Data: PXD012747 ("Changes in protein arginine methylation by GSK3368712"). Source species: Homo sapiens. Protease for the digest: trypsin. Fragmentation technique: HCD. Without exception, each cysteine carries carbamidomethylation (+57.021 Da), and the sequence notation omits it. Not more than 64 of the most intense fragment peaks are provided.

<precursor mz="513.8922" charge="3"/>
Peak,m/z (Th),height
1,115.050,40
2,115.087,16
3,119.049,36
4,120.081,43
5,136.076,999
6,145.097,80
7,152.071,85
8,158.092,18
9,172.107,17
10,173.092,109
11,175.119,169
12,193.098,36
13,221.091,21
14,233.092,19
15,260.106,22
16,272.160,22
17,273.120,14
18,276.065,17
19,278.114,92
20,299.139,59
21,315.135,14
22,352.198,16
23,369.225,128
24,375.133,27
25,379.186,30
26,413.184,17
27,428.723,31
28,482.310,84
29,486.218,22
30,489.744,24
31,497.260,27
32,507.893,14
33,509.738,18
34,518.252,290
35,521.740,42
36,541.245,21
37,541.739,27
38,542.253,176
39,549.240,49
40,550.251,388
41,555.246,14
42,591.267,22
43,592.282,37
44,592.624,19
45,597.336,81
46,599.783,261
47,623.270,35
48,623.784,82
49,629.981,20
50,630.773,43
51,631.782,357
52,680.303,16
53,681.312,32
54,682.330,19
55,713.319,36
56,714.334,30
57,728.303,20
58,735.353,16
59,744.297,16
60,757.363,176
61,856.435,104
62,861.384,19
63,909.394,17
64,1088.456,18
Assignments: 136.076 -> immonium Y, 550.251 -> y_10++, 631.782 -> y_11++, 518.252 -> y_10-CH4SO++, 599.783 -> y_11-CH4SO++, 175.119 -> y_1, 278.114 -> b_3, 521.740 -> y_9++, 115.050 -> b_2, 193.098 -> internal GY-CO, 713.319 -> y_12++, 623.270 -> y_11-NH3++, 681.312 -> y_12-CH4SO++, 541.739 -> y_10-NH3++, 489.744 -> y_9-CH4SO++, 260.106 -> b_3-H2O, 486.218 -> y_8++, 541.245 -> y_10-H2O++, 221.091 -> internal GY, 158.092 -> y_1-NH3, 680.303 -> y_6-CH4SO, 744.297 -> y_6, 507.893 -> prec-H2O+++, 273.120 -> y_2-NH3
Peptide call: GGYYGAGR[Methyl]GSM[Oxidation]YDR
How sure: 99%
Modifications: methylation on R8 and oxidation on M11
Calculated monoisotopic mass: 1538.6572 Da
Share of listed intensity explained: 62%
Backbone bonds with an ion: 7 of 13
Organism: Homo sapiens
Order not fixed by the main ion series: G7-R8, G9-D13
Looks chimeric with: TAVCDIPPR (2+), giving 173.092 -> b_2, 272.160 -> b_3, 369.225 -> y_3, 482.310 -> y_4, 597.336 -> y_5, 757.363 -> y_6, 856.435 -> y_7